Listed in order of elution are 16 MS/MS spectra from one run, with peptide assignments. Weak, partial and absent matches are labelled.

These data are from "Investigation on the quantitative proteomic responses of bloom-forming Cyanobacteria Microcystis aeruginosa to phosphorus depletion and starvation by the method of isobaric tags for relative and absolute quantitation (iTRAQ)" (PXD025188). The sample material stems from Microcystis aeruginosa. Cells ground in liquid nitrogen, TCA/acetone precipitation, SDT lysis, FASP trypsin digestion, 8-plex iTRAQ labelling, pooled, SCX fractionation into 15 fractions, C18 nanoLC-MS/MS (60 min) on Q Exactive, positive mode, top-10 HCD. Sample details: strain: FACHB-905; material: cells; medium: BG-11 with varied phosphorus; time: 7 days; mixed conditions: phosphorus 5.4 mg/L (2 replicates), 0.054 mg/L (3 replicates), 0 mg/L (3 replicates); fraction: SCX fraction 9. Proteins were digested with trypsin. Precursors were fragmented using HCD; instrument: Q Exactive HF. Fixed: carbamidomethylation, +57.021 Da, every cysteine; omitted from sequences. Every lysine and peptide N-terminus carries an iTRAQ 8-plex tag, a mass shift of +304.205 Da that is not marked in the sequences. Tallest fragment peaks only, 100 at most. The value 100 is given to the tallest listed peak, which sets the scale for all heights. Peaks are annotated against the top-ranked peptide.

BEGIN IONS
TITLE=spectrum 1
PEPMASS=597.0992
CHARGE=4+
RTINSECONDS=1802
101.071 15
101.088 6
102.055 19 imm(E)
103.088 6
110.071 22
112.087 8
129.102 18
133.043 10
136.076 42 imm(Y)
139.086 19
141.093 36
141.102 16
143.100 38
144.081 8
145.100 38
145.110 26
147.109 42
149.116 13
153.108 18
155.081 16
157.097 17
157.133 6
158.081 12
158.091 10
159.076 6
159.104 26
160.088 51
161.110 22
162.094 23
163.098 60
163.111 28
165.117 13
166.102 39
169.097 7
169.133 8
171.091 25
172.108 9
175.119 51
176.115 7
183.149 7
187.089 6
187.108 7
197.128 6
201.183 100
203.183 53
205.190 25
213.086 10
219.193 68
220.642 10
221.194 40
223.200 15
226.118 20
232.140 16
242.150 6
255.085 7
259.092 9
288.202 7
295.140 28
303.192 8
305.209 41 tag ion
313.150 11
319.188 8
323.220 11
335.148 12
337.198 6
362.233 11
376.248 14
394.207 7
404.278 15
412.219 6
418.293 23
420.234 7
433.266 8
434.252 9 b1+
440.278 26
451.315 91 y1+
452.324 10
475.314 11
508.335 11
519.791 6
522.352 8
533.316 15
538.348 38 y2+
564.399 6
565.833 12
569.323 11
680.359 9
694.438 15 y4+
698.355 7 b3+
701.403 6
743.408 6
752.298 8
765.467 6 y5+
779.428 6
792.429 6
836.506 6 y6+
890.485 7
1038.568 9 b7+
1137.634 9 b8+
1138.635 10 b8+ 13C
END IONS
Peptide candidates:
- ETYVALGVPGASVAAGVSK with an M+1 precursor (good)
Formula: C93[13C]14H178N26[15N]2O32 | Matched intensity: 17% | Cleavages seen: 9 of 18 | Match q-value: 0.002 | Order not fixed by the main ion series: T2-Y3, V4-G7, P9-V13, G16-V17

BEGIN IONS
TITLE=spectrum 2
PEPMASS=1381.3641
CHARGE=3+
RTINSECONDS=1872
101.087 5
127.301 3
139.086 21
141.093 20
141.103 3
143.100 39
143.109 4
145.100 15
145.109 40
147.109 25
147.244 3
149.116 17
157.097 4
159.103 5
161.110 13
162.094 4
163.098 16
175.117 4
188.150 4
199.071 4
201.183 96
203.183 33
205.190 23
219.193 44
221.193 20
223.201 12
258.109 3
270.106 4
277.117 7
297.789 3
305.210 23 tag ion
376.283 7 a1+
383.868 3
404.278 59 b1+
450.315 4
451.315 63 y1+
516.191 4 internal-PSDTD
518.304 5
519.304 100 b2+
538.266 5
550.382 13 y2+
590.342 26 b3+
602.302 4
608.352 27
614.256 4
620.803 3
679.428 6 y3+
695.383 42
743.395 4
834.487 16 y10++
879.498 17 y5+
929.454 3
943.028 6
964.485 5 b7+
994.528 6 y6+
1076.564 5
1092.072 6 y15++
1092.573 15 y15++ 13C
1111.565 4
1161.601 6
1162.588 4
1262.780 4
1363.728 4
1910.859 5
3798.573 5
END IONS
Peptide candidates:
- VDASTGEFAGVFESEQPSDTDLGAKDAEEVK with an M+1 precursor (good)
Formula: C158[13C]21H282N43[15N]3O65 | Matched intensity: 37% | Cleavages seen: 11 of 30 | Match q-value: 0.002 | Order not fixed by the main ion series: S4-E7, F8-Q16, P17-D21, L22-K25, A27-E28

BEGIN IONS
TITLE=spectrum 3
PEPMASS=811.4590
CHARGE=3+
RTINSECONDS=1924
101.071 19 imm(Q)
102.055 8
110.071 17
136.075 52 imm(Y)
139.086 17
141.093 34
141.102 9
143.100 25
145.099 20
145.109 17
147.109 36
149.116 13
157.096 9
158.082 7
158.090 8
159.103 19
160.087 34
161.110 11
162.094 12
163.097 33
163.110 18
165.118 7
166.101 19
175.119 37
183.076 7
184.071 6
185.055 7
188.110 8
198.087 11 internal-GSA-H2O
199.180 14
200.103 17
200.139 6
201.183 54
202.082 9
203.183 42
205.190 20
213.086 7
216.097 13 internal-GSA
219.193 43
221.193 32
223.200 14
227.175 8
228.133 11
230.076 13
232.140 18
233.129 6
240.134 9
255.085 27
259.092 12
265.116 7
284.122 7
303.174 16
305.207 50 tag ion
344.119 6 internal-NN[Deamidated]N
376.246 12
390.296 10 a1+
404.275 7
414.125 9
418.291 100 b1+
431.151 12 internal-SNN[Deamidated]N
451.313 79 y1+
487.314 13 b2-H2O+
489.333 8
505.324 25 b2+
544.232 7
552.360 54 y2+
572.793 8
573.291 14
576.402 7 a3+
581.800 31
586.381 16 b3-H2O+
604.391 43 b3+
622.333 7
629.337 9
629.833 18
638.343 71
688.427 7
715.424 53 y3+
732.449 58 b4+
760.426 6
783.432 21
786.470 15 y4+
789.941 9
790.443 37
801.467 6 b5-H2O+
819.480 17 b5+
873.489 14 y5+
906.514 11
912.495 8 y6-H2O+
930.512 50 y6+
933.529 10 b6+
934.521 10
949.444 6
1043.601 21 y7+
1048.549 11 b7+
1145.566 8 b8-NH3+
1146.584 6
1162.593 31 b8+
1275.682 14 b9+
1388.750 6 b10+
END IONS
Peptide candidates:
- ISVQSNN[Deamidated]NLLIGSAYTK with an M+1 precursor (tentative)
- ISVQSN[Deamidated]NNLLIGSAYTK with an M+1 precursor (speculative)

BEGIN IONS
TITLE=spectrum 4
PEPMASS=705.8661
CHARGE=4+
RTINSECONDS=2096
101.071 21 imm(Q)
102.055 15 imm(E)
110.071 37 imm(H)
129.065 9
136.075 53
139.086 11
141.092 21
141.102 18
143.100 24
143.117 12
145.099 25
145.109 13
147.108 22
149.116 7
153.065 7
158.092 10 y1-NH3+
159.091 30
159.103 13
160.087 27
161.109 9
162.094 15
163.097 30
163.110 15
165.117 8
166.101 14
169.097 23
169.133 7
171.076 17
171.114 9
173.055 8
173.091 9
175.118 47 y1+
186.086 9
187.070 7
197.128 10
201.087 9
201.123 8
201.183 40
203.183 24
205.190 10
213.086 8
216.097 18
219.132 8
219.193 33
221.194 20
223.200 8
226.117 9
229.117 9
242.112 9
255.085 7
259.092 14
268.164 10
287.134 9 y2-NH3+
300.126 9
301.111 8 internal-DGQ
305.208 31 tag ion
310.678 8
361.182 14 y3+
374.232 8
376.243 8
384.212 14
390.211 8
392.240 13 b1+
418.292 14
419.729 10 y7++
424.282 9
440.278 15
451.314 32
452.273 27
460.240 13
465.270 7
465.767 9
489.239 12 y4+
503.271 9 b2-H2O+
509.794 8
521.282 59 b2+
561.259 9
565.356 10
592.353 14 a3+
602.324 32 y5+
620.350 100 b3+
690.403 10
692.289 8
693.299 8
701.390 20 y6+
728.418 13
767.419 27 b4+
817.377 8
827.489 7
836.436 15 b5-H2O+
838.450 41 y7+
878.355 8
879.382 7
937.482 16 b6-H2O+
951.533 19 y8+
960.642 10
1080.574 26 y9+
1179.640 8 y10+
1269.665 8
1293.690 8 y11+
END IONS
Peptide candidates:
- SEVFSTAVDGQTNVEIHVLQGER with an M+1 precursor (good)
Formula: C114[13C]7H195N34[15N]O42 | Matched intensity: 38% | Cleavages seen: 14 of 22 | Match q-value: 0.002 | Order not fixed by the main ion series: S5-T12, G21-E22

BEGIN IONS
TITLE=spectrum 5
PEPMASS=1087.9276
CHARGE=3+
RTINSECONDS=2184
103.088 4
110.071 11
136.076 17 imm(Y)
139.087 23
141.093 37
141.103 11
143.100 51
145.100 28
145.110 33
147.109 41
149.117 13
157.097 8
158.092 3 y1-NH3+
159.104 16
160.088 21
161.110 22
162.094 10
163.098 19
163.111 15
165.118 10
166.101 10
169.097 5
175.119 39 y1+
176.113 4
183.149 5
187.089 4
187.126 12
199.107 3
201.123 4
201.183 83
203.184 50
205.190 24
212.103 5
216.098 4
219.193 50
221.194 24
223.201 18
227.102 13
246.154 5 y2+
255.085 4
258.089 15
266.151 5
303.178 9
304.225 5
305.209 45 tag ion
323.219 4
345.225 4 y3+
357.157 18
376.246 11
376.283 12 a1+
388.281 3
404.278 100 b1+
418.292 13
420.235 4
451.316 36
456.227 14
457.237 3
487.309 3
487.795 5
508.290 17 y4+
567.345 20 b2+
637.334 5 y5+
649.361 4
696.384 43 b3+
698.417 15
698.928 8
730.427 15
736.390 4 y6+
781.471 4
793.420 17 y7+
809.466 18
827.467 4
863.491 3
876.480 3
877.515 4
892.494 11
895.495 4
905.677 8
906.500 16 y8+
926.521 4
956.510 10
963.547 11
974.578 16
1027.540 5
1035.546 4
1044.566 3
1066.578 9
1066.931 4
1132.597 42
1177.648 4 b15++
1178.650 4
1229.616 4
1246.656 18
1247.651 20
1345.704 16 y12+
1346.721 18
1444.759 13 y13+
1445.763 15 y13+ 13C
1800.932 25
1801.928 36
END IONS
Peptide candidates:
- VYEVMSKPCIVINPDLGVEYVAR with an M+2 precursor (firm)
Formula: C133[13C]14H239N35[15N]2O41S2 | Matched intensity: 25% | Cleavages seen: 13 of 22 | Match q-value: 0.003 | Order not fixed by the main ion series: V4-I10, I12-D15

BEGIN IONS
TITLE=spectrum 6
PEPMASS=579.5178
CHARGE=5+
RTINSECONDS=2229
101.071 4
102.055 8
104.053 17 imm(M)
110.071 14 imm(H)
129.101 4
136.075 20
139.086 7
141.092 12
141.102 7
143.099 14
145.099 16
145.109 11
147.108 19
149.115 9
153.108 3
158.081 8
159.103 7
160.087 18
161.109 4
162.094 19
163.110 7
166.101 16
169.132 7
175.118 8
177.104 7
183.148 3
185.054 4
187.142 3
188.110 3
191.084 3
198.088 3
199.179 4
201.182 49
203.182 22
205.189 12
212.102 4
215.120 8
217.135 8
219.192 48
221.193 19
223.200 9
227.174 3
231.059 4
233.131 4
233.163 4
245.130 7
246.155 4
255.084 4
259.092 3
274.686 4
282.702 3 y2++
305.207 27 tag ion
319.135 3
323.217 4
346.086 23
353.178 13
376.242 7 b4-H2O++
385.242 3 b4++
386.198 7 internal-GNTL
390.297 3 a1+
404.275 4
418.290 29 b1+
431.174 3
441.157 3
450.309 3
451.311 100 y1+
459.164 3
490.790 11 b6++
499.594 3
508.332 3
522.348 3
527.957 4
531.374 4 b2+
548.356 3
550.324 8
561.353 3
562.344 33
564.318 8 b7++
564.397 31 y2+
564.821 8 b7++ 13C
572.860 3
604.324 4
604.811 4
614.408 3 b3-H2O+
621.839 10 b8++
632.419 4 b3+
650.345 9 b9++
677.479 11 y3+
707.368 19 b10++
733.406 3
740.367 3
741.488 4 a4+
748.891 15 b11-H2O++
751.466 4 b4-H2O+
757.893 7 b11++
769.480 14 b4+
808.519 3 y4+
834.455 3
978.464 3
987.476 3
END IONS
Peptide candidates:
- IITHPNFN[Deamidated]GNTLDNDIMLIK with an M+1 precursor (tentative)
- IITHPNFN[Deamidated]GNTLDN[Deamidated]DIMLIK (speculative)
Deamidation and a 13C precursor both add about 1 Da.

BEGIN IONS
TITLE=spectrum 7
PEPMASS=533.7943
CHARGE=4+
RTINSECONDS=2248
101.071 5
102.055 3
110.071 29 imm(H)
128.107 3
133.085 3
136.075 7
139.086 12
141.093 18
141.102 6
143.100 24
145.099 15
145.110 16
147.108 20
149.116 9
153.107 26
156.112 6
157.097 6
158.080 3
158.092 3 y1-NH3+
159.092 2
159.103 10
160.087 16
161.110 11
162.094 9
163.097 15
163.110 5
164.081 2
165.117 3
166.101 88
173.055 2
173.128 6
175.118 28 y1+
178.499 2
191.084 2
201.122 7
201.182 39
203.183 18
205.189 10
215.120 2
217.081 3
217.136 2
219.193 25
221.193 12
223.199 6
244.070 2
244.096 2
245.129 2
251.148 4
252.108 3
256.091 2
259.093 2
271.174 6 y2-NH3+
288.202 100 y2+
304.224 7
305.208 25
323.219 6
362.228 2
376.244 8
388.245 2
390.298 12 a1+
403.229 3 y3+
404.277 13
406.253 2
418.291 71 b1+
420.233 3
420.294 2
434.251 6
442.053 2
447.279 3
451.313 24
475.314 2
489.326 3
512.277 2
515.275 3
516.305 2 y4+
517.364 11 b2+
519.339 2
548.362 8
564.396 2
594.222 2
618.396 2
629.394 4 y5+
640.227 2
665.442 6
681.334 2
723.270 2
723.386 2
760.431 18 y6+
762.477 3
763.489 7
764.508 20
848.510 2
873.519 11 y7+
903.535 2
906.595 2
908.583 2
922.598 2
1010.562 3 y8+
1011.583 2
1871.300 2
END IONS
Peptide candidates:
- IVTDGTDNHLMLLDLR with an M+2 precursor (good)
Formula: C85[13C]7H156N25[15N]O29S | Matched intensity: 31% | Cleavages seen: 10 of 15 | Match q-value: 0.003 | Order not fixed by the main ion series: T3-N8

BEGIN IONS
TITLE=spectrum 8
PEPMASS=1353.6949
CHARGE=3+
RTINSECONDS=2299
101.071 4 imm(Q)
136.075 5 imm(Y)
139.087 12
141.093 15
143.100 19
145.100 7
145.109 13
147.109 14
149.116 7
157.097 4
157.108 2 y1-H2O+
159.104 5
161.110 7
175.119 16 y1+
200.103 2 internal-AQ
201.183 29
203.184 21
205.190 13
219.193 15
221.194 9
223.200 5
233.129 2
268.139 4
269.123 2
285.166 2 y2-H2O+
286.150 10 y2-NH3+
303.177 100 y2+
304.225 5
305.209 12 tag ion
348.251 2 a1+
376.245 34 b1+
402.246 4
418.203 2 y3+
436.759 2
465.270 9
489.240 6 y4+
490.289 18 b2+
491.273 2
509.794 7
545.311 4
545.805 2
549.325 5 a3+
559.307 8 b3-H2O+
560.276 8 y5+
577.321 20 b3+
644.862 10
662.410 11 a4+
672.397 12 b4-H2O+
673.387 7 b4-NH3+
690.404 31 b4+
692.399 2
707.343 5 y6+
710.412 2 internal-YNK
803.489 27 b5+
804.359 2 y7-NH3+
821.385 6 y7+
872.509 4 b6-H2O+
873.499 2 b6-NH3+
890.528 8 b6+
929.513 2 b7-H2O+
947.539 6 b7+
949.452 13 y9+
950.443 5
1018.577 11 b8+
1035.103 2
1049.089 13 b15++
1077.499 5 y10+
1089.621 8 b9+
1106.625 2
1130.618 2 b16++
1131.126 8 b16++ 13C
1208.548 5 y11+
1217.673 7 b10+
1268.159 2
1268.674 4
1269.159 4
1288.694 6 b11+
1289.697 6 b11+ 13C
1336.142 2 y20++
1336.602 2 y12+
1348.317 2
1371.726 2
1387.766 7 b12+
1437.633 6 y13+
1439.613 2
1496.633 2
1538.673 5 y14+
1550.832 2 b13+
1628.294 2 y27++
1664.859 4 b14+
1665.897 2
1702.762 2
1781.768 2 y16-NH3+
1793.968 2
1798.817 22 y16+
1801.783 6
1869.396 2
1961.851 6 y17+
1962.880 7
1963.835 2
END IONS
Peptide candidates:
- ANSLISGAAQAVYNKYPYTTQMQGANFAADQR with an M+1 precursor (firm)
Formula: C164[13C]14H277N49[15N]2O55S | Matched intensity: 64% | Cleavages seen: 29 of 31 | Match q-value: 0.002 | Order not fixed by the main ion series: P17-Y18, G24-A25

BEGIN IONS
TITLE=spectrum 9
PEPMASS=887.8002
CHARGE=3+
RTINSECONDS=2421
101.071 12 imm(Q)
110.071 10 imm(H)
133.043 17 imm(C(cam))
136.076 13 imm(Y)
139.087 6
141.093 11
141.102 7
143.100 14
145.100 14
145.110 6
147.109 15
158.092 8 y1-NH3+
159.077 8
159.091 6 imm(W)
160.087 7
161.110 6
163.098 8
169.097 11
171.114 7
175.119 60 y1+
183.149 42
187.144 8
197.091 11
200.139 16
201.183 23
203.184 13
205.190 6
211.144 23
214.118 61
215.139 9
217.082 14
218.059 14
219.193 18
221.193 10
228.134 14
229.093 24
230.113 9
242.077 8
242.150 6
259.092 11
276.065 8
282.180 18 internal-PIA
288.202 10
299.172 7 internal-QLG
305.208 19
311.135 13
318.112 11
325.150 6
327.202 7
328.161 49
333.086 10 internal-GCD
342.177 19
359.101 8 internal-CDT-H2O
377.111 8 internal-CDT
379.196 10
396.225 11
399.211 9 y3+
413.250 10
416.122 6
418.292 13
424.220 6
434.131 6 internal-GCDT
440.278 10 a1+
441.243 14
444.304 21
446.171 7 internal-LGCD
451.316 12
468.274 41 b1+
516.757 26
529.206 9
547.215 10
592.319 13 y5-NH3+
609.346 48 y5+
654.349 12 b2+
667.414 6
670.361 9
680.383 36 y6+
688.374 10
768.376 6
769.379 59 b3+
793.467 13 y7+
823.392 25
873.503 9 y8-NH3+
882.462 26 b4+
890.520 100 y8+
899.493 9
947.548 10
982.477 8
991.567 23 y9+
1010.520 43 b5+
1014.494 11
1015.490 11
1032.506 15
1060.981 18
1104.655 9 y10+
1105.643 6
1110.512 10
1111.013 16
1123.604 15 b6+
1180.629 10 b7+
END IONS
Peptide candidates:
- YWDLQLGCDTLTPIAPISHR with an M+1 precursor (firm)
Formula: C113[13C]7H186N31[15N]O34S | Matched intensity: 42% | Cleavages seen: 15 of 19 | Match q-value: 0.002 | Order not fixed by the main ion series: C8-T10, P16-I17, S18-H19

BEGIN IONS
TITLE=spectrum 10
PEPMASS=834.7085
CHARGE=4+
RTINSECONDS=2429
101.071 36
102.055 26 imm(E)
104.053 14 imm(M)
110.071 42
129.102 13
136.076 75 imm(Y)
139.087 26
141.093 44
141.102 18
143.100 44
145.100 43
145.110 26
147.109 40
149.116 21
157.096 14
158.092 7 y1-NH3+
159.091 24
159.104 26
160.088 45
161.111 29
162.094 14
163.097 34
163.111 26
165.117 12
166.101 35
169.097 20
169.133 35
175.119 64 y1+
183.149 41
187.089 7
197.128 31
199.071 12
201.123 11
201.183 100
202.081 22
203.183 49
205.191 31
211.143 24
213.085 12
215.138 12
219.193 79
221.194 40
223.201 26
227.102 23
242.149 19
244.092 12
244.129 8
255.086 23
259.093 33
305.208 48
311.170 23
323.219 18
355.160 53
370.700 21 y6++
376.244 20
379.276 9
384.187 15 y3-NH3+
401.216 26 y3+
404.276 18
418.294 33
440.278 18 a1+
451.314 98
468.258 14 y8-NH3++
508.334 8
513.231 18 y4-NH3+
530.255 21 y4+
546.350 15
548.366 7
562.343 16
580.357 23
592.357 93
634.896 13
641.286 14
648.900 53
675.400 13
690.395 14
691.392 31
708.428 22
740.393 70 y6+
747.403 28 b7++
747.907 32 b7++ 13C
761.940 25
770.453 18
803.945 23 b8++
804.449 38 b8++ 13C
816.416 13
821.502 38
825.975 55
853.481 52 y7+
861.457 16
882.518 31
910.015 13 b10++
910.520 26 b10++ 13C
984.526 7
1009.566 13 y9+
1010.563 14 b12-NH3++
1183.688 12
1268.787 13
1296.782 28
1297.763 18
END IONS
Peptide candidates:
- YYVTKDDLVIM[Oxidation]ASEAGVLPIEPER with an M+3 precursor (good)
Formula: C136[13C]14H242N34[15N]2O46S | Matched intensity: 22% | Cleavages seen: 9 of 23 | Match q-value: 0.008 | Order not fixed by the main ion series: Y1-D7, V9-I10, M11-A15, G16-V17, P19-I20, P22-E23

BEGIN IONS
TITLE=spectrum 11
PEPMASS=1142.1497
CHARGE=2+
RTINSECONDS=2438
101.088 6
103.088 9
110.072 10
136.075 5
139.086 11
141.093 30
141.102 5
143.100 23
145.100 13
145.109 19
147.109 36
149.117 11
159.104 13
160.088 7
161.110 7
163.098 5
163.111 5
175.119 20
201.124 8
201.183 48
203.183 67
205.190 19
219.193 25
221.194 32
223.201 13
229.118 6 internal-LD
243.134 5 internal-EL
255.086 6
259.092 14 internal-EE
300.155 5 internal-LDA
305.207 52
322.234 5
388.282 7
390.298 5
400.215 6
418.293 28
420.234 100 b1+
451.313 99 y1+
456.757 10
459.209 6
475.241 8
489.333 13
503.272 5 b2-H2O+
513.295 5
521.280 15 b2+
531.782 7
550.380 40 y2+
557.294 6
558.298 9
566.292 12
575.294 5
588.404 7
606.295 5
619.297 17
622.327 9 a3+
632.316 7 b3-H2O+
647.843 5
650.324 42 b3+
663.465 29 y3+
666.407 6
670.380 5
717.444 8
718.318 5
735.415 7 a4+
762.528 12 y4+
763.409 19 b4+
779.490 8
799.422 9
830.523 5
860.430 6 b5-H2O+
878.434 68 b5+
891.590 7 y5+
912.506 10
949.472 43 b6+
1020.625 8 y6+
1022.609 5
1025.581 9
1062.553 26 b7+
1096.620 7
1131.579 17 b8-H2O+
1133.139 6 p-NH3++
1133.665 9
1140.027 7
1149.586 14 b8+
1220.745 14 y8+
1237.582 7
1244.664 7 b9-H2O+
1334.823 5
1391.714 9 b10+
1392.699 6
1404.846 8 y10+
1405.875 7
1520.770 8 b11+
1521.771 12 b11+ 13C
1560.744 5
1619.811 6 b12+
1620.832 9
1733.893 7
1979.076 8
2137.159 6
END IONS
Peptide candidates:
- DTELDALSLEEVIVK with an M+1 precursor (firm)
Formula: C87[13C]14H172N22[15N]2O34 | Matched intensity: 45% | Cleavages seen: 14 of 14 | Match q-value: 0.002 | Order not fixed by the main ion series: none

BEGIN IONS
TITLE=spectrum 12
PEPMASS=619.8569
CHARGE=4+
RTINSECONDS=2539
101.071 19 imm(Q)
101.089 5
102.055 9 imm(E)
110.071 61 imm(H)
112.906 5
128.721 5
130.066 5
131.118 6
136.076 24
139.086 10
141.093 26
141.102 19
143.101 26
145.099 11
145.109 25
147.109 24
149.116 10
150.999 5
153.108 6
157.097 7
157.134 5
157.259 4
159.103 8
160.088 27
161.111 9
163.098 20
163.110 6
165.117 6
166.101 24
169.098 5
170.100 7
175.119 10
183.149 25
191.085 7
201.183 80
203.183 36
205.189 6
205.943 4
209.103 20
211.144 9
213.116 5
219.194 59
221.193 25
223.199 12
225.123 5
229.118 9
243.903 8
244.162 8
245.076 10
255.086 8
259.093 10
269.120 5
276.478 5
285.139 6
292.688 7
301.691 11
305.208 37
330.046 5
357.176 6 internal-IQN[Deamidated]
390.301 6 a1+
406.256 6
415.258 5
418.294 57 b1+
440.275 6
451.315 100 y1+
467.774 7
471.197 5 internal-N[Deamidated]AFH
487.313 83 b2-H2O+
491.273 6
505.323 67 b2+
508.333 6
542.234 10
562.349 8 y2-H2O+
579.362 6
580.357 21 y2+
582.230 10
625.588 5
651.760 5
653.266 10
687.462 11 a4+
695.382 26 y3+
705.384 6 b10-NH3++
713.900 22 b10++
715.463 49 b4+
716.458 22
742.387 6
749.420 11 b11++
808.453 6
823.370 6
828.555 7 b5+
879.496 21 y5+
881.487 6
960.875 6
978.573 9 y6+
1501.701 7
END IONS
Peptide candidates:
- LSPIIQN[Deamidated]AFHAVAIDEK with an M+1 precursor (fair)
- LSPIIQ[Deamidated]NAFHAVAIDEK with an M+1 precursor (speculative)

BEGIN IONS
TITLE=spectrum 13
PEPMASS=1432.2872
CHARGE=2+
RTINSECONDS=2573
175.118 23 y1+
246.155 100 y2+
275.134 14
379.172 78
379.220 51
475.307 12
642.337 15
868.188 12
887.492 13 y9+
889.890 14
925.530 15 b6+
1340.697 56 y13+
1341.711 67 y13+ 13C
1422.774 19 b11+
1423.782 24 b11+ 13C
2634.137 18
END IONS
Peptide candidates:
- LAYSSVANQAIVPLQDVLGLGSDAR with an M+2 precursor (good)
Formula: C119[13C]7H209N34[15N]O40 | Matched intensity: 60% | Cleavages seen: 6 of 24 | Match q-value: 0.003 | Order not fixed by the main ion series: L1-V6, A7-I11, P13-D16, V17-D23

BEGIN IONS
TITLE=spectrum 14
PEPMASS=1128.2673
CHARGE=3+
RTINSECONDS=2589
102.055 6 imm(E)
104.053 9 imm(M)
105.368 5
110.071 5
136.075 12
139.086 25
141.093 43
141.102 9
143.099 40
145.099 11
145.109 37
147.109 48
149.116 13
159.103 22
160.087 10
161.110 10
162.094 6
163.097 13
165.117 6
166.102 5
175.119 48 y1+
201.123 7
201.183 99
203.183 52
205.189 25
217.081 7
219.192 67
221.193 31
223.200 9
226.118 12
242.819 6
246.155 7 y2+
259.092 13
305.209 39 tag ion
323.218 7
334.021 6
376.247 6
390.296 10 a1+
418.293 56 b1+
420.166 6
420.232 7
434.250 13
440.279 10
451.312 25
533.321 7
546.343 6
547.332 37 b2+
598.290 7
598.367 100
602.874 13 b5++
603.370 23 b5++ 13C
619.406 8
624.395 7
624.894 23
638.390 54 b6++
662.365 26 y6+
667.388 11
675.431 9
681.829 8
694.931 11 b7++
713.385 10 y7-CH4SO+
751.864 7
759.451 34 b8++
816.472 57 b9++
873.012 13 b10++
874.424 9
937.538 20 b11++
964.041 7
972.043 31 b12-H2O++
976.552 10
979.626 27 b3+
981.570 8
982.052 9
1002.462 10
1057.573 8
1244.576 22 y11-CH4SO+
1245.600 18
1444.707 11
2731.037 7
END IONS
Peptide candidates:
- IEKPQAIENLESIIEECDGIM[Oxidation]VAR with an M+1 precursor (firm)
Formula: C131[13C]14H245N37[15N]2O48S2 | Matched intensity: 35% | Cleavages seen: 13 of 23 | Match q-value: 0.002 | Order not fixed by the main ion series: P4-Q5, S12-D18, G19-V22

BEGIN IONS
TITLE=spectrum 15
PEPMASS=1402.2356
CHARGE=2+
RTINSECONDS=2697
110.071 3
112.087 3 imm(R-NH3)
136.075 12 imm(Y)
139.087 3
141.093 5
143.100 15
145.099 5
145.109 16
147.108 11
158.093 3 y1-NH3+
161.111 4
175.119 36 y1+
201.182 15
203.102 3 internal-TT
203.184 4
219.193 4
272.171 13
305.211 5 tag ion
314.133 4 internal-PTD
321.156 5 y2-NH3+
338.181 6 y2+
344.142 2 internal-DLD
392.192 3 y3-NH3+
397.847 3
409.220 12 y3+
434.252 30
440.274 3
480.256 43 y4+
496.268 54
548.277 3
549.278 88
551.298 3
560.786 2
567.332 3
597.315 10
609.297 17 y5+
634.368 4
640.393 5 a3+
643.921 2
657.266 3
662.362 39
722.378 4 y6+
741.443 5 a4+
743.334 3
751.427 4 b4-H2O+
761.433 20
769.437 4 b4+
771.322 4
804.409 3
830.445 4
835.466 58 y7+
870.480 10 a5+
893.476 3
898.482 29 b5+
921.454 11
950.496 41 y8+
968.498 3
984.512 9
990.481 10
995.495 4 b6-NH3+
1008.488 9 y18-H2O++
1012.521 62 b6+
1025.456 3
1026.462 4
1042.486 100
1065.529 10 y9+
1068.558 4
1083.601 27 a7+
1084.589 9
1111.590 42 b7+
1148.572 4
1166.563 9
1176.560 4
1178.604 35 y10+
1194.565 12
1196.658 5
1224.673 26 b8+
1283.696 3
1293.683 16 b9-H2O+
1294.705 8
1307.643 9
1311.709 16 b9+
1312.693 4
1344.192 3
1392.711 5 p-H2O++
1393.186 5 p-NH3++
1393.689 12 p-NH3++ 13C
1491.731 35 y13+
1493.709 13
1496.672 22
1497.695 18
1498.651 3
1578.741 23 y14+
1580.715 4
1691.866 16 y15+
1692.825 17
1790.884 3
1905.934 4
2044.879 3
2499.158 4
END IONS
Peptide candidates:
- VYTTENVLSPTDLDDLIEAAYR with an M+1 precursor (good)
Formula: C117[13C]7H196N29[15N]O43 | Matched intensity: 49% | Cleavages seen: 16 of 21 | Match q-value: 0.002 | Order not fixed by the main ion series: V1-T4, P10-D12

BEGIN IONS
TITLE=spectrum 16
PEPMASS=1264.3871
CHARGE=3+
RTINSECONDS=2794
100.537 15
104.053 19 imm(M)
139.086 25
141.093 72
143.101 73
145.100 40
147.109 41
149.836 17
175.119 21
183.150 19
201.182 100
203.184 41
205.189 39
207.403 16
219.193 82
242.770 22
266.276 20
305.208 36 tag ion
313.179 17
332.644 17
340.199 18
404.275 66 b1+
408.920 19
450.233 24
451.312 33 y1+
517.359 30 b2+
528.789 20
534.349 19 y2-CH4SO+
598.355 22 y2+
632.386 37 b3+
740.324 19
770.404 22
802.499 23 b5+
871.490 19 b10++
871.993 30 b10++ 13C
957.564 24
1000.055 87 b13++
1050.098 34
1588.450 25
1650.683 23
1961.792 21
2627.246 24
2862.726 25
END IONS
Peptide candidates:
- VLN[Deamidated]GLKETYNSLGVPISSTVQAIQAM[Oxidation]K (good)
Formula: C147[13C]21H284N41[15N]3O51S | Precursor error: +2.0 ppm | Matched intensity: 30% | Cleavages seen: 8 of 26 | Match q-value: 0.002 | Order not fixed by the main ion series: G4-L5, K6-N10, S11-G13, V14-A25